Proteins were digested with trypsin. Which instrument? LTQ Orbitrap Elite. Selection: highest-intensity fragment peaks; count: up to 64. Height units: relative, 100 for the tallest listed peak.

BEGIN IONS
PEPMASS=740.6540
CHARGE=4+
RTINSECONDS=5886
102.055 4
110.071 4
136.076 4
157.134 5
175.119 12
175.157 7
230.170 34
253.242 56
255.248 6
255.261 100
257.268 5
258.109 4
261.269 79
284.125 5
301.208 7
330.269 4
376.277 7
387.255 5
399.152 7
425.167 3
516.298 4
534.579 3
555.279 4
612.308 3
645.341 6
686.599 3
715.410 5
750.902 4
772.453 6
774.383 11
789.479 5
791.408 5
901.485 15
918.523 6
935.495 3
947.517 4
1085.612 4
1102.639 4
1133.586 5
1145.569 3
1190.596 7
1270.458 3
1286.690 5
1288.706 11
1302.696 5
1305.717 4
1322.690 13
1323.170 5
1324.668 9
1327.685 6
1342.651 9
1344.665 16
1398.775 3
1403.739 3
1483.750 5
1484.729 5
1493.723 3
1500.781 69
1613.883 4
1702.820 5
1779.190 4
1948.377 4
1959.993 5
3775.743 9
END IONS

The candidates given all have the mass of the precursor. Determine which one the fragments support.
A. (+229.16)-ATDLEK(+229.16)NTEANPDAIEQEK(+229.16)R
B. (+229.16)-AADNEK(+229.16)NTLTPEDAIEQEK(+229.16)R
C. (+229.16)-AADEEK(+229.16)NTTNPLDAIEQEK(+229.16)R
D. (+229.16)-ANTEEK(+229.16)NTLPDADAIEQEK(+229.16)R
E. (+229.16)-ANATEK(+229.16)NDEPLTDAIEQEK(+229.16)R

Select D ((+229.16)-ANTEEK(+229.16)NTLPDADAIEQEK(+229.16)R). Match counts for b and y ions: 6 for A, 8 for B, 6 for C, 13 for D and 7 for E.

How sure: 99%
Fragment assignments: [(175.119, "y1"), (789.479, "y4"), (918.523, "y5"), (1102.639, "y7"), (1288.706, "y9"), (1403.739, "y10"), (1500.781, "y11"), (750.902, "y11²⁺"), (1613.883, "y12"), (301.208, "b1"), (516.298, "b3"), (645.341, "b4"), (774.383, "b5"), (772.453, "y4-NH3"), (901.485, "y5-NH3"), (1085.612, "y7-NH3"), (1483.750, "y11-NH3"), (387.255, "a2"), (258.109, "int ADA"), (284.125, "int PDA"), (399.152, "int PDAD"), (102.055, "immonium E"), (230.170, "intact tag")]